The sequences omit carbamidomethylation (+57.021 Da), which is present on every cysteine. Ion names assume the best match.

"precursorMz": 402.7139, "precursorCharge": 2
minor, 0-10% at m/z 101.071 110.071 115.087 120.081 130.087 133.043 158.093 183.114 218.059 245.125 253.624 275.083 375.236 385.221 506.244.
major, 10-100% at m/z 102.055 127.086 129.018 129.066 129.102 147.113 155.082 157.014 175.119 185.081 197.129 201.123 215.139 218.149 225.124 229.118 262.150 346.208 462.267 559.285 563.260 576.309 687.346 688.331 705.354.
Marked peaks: 175.12 -> y(1) +R, 262.15 -> y(2) +S, 375.24 -> y(3) +I, 462.27 -> y(4) +S, 576.31 -> y(5) +N, 705.35 -> y(6) +E, 229.12 -> b(2) +VE, 158.09 -> y(1)-NH3, 245.13 -> y(2)-NH3, 559.29 -> y(5)-NH3, 687.35 -> y(6)-H2O, 688.33 -> y(6)-NH3, 201.12 -> a(2), 102.06 -> immonium E
Peptide candidates:
- VENSISR (99%)
Chemical formula: C32H57N11O13
Theoretical neutral mass: 803.4137 Da
Intensity explained: 50%
Bond coverage: 6 of 6
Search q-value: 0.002
Measured neutral mass: 803.413 Da
Order not fixed by the main ion series: none

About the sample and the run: Protein digestion was performed with trypsin. Spectrometer: Orbitrap Exploris 480.